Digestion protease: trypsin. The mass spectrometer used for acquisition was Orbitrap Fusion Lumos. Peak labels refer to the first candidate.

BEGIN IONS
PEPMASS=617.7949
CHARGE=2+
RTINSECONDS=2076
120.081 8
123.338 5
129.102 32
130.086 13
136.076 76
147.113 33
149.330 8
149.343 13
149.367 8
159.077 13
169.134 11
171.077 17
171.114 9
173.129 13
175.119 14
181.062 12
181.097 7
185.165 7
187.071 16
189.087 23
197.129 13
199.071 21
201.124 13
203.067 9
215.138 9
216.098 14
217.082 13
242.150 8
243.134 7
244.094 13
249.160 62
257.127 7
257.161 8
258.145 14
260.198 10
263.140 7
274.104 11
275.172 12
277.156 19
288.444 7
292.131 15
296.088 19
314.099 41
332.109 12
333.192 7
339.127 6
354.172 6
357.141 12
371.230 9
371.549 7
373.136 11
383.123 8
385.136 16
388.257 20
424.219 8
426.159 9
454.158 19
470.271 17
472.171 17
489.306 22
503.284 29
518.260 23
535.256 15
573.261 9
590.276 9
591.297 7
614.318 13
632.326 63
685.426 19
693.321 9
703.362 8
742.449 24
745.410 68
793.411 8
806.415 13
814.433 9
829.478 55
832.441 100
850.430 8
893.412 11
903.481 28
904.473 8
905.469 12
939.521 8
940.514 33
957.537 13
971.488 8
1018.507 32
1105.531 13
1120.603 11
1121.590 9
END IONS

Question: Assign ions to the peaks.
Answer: 129.102: y1-H2O+, 130.086: y1-NH3+, 147.113: y1+, 189.087: a2+, 199.071: b2-H2O+, 217.082: b2+, 260.198: y2+, 274.104: int. SDA, 314.099: b3-H2O+, 332.109: b3+, 371.230: y3-NH3+, 373.136: int. EDQ, 385.136: b4-H2O+, 388.257: y3+, 472.171: b5-H2O+, 503.284: y4+, 614.318: y5-H2O+, 632.326: y5+, 745.410: y6+, 814.433: y7-H2O+, 832.441: y7+, 903.481: y8+, 1018.507: y9+, 1105.531: y10+

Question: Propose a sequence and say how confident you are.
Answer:
- ESDASLEDQLK [near certain]

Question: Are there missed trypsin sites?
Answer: Missed sites: 0.

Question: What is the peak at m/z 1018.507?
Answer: Ion: y9+. m/z: 1018.507. Corresponds to the last 9 residues (DASLEDQLK), charge 1+.

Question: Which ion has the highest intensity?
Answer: The peak at m/z 832.441 is the ion y7+, which here means the last 7 residues (SLEDQLK), charge 1+.

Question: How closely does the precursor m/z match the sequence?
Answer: The calculated m/z comes out at 617.7935, for an error of +2.2 ppm.